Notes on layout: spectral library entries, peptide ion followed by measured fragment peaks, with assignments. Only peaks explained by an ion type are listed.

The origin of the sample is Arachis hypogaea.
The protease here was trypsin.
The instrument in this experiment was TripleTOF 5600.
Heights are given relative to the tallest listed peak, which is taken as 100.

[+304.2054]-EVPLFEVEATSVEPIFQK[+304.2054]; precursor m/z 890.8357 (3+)
183.149	23	int(PL-CO)
211.143	26	int(PL)
305.212	20	whole tag
434.252	67	b1
451.311	42	y1
505.319	14	a2
533.321	100	b2
579.374	18	y2
630.368	12	b3
726.451	19	y3
743.446	38	b4
936.576	47	y5
1019.579	73	b6
1065.618	15	y6
1118.631	10	b7
1247.688	10	b8
Assignment confidence: 99%